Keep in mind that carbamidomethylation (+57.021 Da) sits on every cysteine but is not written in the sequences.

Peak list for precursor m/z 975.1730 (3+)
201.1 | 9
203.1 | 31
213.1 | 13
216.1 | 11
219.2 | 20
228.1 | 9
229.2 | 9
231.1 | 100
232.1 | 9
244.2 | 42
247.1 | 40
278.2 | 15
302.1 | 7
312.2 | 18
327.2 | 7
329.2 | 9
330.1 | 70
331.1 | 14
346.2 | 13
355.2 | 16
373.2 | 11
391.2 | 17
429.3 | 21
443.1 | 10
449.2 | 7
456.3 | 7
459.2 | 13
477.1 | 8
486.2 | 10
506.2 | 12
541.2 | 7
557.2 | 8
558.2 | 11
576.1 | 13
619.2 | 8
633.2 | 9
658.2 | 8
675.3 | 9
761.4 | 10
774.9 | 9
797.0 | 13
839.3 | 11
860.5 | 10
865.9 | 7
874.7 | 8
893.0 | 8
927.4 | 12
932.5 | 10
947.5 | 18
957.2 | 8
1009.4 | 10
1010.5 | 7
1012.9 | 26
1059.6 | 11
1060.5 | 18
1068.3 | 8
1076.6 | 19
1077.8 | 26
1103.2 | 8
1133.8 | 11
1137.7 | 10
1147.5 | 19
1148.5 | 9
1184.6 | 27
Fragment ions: 278.2 -> y2 +MK; 391.2 -> y3 +I; 506.2 -> y4 +D; 619.2 -> y5 +I; 839.3 -> y7 +GY; 477.1 -> y8++ +L; 1009.4 -> y9 +G; 1137.7 -> y10 +K; 927.4 -> y16++; 1012.9 -> y18++ +GL; 1133.8 -> y20++ +LE; 1184.6 -> y21++ +T; 231.1 -> b2 +TE; 330.1 -> b3 +V; 443.1 -> b4 +L; 557.2 -> b5 +N; 373.2 -> y3-H2O; 213.1 -> b2-H2O; 312.2 -> b3-H2O; 203.1 -> a2; 302.1 -> a3; 658.2 -> b6 or b18+++; 1010.5 -> y9 M+1
Peptide: TEVLNTLEGLSKEEQDKGLGYIDIMK, probability 99%
PTMs: none
Share of listed intensity explained: 46%
Cleavages seen: 15 of 25
Organism: Bacillus subtilis
Measured neutral mass: 2922.497 Da

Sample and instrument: Source organism: Bacillus subtilis subsp. subtilis NCIB 3610 = ATCC 6051 = DSM 10. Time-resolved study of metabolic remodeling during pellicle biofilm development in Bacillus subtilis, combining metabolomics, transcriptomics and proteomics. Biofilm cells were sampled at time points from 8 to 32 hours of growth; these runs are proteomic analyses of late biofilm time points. Sample conditions: strain: NCIB 3610; material: pellicle biofilm cells; time: 32 h. Protein digestion was performed with trypsin. Fragmentation technique: HCD. Fragment m/z values are accurate only to about 0.5.